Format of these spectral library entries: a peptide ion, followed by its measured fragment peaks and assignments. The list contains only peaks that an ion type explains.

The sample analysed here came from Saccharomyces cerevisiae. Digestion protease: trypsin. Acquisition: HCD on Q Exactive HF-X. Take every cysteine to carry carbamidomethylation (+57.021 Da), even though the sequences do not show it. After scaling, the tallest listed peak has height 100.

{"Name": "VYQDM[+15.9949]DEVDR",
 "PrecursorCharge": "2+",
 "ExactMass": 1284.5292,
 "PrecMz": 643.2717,
 "MZ": [101.071,112.086,136.076,175.120,235.144,263.138,290.145,292.128,389.211,391.197,503.198,512.207,518.254,593.737,633.284,716.325,780.319,895.344,959.403,1005.395,1006.379,1023.398],
 "ab": [29.00,5.80,90.53,29.76,100.00,17.80,19.82,17.75,13.55,7.20,38.18,11.74,16.05,12.07,17.83,10.79,9.36,48.58,24.88,6.46,18.85,27.93],
 "label": ["immonium Q","immonium R-NH3","immonium Y","y1","a2","b2","y2","int YQ","y3","b3","y8-H2O 2+","y8 2+","y4","y9 2+","y5","y6-CH4SO","y6","y7","y8-CH4SO","y8-H2O","y8-NH3","y8"]}
Confidence: 0.99